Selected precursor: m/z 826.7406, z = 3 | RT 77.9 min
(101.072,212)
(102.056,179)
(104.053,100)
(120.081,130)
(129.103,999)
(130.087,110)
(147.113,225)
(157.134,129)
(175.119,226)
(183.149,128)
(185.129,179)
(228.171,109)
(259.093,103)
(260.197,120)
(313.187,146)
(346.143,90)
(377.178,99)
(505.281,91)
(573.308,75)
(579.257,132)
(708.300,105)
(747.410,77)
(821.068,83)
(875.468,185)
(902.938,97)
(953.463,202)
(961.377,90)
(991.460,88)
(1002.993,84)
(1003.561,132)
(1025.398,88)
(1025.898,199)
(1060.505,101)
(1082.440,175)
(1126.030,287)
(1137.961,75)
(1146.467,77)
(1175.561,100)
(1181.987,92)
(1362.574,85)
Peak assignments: 101.07 is immonium Q, 102.06 is immonium E, 104.05 is immonium M, 129.10 is y(1)-H2O, 130.09 is y(1)-NH3, 147.11 is y(1), 228.17 is b(2), 260.20 is y(2), 346.14 is int. VMD, 505.28 is y(4), 573.31 is b(5), 747.41 is y(6), 821.07 is precursor-NH3+++, 875.47 is y(7), 902.94 is y(15)++, 953.46 is y(16)++, 1002.99 is y(17)++, 1003.56 is y(8), 1060.51 is y(18)++, 1126.03 is y(19)++, 1175.56 is y(20)++, 1362.57 is b(12)
Plausible peptides:
1) KVMDVTGDEEEEIKQEINMLK - firm, 99%
Mods: none
Molecular formula: C104H176N26O39S2
Calculated monoisotopic mass: 2477.2029 Da
Precursor error: -1.2 ppm
Share of listed intensity explained: 62%
Taxon: Homo sapiens
Precursor neutral mass: 2477.200 Da
Order taken from the database: G7-E12, E16-I17, N18-M19

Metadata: The sample originates from Homo sapiens. Frag. method: HCD.